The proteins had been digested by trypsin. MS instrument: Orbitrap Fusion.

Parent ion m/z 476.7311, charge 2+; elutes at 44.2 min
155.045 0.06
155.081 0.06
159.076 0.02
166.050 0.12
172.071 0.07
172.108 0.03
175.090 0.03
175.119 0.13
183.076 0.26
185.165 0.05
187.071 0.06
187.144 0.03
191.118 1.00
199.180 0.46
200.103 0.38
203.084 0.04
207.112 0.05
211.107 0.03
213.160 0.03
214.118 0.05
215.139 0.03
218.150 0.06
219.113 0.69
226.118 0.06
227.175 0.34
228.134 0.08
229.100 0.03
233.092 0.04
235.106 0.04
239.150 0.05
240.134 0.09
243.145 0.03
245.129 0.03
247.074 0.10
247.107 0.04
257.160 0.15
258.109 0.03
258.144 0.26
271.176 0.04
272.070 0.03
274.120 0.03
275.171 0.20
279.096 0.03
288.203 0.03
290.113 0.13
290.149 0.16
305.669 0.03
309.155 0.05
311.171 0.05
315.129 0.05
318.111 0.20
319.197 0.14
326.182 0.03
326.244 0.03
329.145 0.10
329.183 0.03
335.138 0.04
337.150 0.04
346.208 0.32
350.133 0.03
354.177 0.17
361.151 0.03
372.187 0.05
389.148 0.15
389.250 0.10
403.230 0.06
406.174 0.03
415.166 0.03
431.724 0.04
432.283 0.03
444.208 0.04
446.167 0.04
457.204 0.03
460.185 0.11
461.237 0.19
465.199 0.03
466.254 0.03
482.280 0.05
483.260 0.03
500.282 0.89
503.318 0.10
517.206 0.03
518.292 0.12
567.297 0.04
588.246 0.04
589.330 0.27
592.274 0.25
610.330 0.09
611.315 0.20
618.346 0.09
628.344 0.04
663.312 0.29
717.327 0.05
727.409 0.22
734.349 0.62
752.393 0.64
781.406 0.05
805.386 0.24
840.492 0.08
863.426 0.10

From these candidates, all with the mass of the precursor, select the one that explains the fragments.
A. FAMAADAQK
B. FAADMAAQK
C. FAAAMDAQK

It is C, FAAAMDAQK. Number of matched b and y ions: 6 for A, 7 for B and 9 for C.

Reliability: 0.99
Peak assignments: 191.118: a2; 214.118: internal-AAA; 219.113: b2; 257.160: y2-H2O; 258.144: y2-NH3; 274.120: internal-AAM; 275.171: y2; 290.149: b3; 315.129: internal-DAQ; 318.111: internal-AMD; 329.183: y3-NH3; 346.208: y3; 389.148: internal-AAMD; 444.208: y4-NH3; 446.167: internal-MDAQ; 461.237: y4; 592.274: y5; 663.312: y6; 717.327: y7-NH3; 734.349: y7; 805.386: y8
Likely interfering peptide: AQYAETIR [z=2] - 175.119: y1; 200.103: b2; 288.203: y2; 389.250: y3; 518.292: y4; 589.330: y5; 752.393: y6